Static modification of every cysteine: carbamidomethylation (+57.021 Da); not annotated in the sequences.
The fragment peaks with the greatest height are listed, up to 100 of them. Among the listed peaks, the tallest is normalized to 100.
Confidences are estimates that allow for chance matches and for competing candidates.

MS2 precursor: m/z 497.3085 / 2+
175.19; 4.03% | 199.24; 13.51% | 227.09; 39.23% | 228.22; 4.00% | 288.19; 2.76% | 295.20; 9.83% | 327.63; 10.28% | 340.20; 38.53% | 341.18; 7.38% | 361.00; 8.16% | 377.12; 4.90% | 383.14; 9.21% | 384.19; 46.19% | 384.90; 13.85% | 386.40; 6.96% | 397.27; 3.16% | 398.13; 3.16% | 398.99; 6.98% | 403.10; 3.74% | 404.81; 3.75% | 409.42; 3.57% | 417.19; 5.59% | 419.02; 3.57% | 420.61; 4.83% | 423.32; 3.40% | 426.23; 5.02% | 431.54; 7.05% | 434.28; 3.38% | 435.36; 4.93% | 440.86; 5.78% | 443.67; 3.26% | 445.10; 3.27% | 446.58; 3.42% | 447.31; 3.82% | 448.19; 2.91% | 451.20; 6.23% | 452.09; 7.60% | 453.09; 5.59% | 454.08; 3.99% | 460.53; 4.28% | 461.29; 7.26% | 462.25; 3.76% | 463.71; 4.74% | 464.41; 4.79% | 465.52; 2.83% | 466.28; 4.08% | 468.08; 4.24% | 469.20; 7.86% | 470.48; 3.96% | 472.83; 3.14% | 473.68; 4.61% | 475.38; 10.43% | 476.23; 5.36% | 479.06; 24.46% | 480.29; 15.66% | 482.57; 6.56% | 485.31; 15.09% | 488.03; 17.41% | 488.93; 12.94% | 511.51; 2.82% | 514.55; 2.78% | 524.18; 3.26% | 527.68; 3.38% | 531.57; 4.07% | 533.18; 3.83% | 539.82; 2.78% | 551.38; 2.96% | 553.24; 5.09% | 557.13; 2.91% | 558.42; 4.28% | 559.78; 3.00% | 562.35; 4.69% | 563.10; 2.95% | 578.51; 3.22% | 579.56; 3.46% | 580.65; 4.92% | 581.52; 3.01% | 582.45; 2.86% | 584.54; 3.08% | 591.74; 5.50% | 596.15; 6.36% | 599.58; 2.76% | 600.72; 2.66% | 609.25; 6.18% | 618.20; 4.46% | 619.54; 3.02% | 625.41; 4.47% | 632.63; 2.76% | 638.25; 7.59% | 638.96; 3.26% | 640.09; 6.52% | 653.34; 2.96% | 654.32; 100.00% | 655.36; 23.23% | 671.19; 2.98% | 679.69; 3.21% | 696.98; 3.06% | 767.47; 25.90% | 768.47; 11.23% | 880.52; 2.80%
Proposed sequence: ILLPGDPLR
Posterior probability: 0.90
Mods: none
Molecular formula: C46H80N12O12
Theoretical neutral mass: 992.6019 Da
Precursor error: +0.6 ppm
Bond coverage: 5 of 8
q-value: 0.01
Neutral mass: 992.602 Da
Assignments: 288.19 -> y2+ +LR | 654.32 -> y6+ | 327.63 -> y6++ | 767.47 -> y7+ +L | 384.19 -> y7++ | 880.52 -> y8+ +L | 227.09 -> b2+ +IL | 340.20 -> b3+ +L | 609.25 -> b6+ +PGD | 199.24 -> a2+ | 488.03 -> parent-H2O++ | 655.36 -> y6+ isotope | 768.47 -> y7+ isotope

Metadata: Digest: trypsin. The fragment scans are low resolution (about ±0.5 m/z).